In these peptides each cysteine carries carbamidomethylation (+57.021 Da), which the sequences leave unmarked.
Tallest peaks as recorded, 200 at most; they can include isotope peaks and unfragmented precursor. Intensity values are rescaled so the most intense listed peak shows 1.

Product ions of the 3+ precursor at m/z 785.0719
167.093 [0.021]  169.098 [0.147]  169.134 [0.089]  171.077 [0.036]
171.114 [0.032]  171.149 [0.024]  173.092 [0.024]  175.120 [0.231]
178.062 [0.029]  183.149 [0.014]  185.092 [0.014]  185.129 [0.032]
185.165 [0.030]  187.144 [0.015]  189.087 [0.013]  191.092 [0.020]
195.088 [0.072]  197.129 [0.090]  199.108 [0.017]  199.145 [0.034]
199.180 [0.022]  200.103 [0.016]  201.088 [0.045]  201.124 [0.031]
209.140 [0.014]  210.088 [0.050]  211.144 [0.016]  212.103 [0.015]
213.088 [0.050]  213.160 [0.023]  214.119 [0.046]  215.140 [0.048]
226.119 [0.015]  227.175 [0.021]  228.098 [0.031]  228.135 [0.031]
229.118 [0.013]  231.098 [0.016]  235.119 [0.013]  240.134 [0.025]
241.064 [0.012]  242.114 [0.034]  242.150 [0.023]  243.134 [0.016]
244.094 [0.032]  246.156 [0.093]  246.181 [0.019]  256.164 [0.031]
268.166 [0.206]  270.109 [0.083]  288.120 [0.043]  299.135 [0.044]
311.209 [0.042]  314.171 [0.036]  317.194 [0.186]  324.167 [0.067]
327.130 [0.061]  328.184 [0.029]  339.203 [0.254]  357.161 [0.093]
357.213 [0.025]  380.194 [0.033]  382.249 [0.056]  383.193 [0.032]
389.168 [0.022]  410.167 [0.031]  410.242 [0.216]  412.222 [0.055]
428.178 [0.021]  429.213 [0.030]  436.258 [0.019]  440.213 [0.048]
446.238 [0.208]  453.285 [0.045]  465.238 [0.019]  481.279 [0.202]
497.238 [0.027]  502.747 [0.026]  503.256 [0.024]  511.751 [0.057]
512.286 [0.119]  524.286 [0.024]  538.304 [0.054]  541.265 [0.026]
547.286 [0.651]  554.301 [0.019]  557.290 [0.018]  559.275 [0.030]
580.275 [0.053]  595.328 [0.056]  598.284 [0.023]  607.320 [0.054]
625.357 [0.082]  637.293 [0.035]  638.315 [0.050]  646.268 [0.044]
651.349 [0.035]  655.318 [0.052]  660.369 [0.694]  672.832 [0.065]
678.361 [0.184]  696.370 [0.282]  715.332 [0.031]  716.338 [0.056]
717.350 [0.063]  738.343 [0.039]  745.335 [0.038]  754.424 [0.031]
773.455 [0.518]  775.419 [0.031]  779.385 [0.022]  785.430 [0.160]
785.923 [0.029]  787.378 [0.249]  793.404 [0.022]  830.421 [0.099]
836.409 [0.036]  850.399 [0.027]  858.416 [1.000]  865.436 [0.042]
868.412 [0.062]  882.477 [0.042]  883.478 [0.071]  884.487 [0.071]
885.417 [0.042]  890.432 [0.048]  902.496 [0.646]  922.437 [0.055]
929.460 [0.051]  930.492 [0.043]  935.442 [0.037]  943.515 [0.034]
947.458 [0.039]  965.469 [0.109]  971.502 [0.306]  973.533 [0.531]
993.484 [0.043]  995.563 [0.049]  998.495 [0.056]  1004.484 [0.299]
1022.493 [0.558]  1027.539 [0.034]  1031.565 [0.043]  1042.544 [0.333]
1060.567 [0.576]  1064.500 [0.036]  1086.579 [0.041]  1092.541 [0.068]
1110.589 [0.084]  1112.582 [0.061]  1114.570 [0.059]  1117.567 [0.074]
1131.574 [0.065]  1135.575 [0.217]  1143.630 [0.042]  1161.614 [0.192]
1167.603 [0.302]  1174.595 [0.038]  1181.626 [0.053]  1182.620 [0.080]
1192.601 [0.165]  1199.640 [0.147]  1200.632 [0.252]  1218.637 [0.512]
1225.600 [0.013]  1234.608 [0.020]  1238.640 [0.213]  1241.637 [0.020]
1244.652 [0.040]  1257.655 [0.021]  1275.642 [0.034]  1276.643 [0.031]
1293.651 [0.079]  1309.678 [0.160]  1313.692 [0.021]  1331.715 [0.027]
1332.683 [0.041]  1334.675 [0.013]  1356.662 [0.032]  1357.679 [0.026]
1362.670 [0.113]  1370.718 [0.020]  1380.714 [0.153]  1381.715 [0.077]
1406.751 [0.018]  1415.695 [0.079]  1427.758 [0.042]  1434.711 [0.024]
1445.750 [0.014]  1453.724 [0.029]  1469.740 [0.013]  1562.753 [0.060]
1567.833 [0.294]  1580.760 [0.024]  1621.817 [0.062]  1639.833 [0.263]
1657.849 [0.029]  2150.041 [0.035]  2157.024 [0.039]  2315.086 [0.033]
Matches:
1) APVAAAGGTPDGGLGTSAELITEAAR - secure, 98%
Precursor error: +0.7 ppm; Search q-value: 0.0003; Observed mass: 2352.194 Da; Order taken from the database: A1-P2, P10-G12
Peak annotations:
| m/z | ion |
|---|---|
| 169.10 | b2 |
| 169.13 | internal PV-28 |
| 171.08 | internal TS-18 |
| 171.11 | internal VA |
| 173.09 | internal AE-28 |
| 175.12 | y1 |
| 185.09 | internal PD-28 |
| 187.14 | internal IT-28 |
| 189.09 | internal TS |
| 197.13 | internal PV |
| 199.11 | internal TP |
| 199.18 | internal LI-28 |
| 200.10 | internal AAG |
| 201.09 | internal AE |
| 213.09 | internal PD |
| 214.12 | internal AAA |
| 215.14 | internal IT |
| 227.18 | internal LI |
| 228.14 | internal GGL |
| 231.10 | internal TE |
| 242.15 | internal VAA |
| 243.13 | internal EL |
| 246.16 | y2 |
| 268.17 | b3 |
| 270.11 | internal PDG |
| 288.12 | internal SAE |
| 311.21 | a4 |
| 314.17 | internal AEL |
| 317.19 | y3 |
| 327.13 | internal PDGG |
| 339.20 | b4 |
| 382.25 | a5 |
| 389.17 | internal TSAE |
| 410.24 | b5 |
| 429.21 | y4-17 |
| 440.21 | internal PDGGL |
| 446.24 | y4 |
| 453.29 | a6 |
| 481.28 | b6 |
| 497.24 | internal PDGGLG |
| 538.30 | b7 |
| 547.29 | y5 |
| 595.33 | b8 |
| 660.37 | y6 |
| 678.36 | b9-18 |
| 696.37 | b9 |
| 773.46 | y7 |
| 775.42 | b10-18 |
| 884.49 | y8-18 |
| 890.43 | b11-18 |
| 902.50 | y8 |
| 947.46 | b12-18 |
| 965.47 | b12 |
| 973.53 | y9 |
| 1004.48 | b13-18 |
| 1022.49 | b13 |
| 1060.57 | y10 |
| 1117.57 | b14-18 |
| 1135.58 | b14 |
| 1161.61 | y11 |
| 1174.60 | b15-18 |
| 1192.60 | b15 |
| 1200.63 | y12-18 |
| 1218.64 | y12 |
| 1275.64 | b16-18 |
| 1276.64 | b16-18 isotope |
| 1293.65 | b16 |
| 1331.72 | y13 |
| 1362.67 | b17-18 |
| 1427.76 | y15-18 |
| 1562.75 | b19-18 |
| 1580.76 | b19 |
| 1639.83 | y17-18 |
| 1657.85 | y17 |

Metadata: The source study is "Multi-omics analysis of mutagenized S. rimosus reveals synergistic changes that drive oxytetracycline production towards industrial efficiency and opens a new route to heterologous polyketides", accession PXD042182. Species sampled: Streptomyces rimosus subsp. rimosus. Experimental condition: material: cells. Proteins were cut into peptides with trypsin. Acquisition was done on Q Exactive HF. Note that fragments of known charge are reported as if singly charged.